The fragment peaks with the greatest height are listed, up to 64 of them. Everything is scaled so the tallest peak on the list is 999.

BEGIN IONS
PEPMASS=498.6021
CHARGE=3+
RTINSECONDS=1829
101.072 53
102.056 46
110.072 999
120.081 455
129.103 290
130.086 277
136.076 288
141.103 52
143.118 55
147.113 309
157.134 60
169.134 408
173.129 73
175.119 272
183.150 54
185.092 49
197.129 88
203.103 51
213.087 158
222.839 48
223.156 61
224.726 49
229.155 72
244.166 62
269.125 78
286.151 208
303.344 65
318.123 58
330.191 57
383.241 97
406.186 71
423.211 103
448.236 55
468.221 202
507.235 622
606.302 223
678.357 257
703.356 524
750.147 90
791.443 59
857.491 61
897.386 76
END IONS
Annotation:
* 175.119 = y1 +R
* 406.186 = y3 +AC(+57.02)
* 507.235 = y4 +T
* 606.302 = y5 +V
* 703.356 = y6 +P
* 203.103 = b2 +TT
* 468.221 = b4 +QH
* 678.357 = b6 +PL
* 791.443 = b7 +I
* 318.123 = y2-NH3
* 185.092 = b2-H2O
* 169.134 = int(PV-CO)
* 197.129 = int(PV)
* 101.072 = immonium Q
* 110.072 = immonium H
Best hit: TTQHPLIPVTAC(+57.02)R (confidence 0.99)
Modifications: carbamidomethylation on C12
Calculated mass: 1492.7820 Da
Matched intensity: 54%
Cleavages seen: 8 of 12
Order taken from the database: Q3-H4, P5-L6, A11-C12
Another precursor seems to contribute: ERHPDFDIVHVK [z=3] - y1 147.113, b2 286.151, y3 383.241, b3 423.211, y7 857.491, b7 897.386

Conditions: Species sampled: Macrostomum lignano. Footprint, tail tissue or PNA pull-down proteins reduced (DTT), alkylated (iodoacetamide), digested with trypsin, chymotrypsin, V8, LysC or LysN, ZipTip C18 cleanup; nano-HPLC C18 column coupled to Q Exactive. Experimental condition: strain: DV1; material: tail tissue; extract: deglycosylated. Peptides were generated by digestion with trypsin. Instrument and fragmentation method: Q Exactive, HCD.